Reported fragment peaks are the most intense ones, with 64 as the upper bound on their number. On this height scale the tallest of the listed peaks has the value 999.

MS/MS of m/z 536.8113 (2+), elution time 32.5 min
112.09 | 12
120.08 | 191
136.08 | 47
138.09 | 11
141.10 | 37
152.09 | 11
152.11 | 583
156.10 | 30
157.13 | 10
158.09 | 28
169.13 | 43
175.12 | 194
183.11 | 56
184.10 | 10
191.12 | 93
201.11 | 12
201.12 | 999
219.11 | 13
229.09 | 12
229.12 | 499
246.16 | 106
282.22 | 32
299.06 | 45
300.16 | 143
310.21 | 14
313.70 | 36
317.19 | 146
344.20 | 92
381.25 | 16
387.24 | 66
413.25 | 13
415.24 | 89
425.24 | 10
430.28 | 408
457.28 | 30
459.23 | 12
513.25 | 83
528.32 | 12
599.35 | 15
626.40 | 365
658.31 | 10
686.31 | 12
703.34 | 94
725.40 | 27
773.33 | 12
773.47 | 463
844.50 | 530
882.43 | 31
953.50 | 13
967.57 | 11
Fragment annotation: 175.12 y1 | 246.16 y2 | 317.19 y3 | 430.28 y4 | 626.40 y5 | 313.70 y5^2+ | 773.47 y6 | 387.24 y6^2+ | 844.50 y7 | 229.12 b2 | 300.16 b3 | 158.09 y1-NH3 | 413.25 y4-NH3 | 201.12 a2 | 191.12 int. AF-CO | 219.11 int. AF | 282.22 int. K(+68.03)L-CO | 310.21 int. K(+68.03)L | 344.20 int. FK(+68.03) | 381.25 int. K(+68.03)LA | 415.24 int. AFK(+68.03) | 457.28 int. FK(+68.03)L | 528.32 int. LAFK(+68.03) | 112.09 imm R-NH3 | 120.08 imm F
Likeliest peptide: DLAFK(+68.03)LAAR, 99%
PTMs: crotonylation on K5 | Calculated mass: 1071.6077 Da | Precursor error: +0.3 ppm | Explained intensity: 79% | Source protein: Transcription termination/antitermination protein NusA (nusA, P0AFF8) | Protein positions: 443-451 | Taxon: Escherichia coli | Order not shown by the fragments: D1-L2

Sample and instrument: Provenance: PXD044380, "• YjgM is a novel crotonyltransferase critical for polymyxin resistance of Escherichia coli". Organism(s): Escherichia coli. The sample: material: whole-cell protein; genotype: wild type; extract: crotonyl-lysine peptide enrichment. Digestion: trypsin. Instrument = Q Exactive; fragmentation = HCD.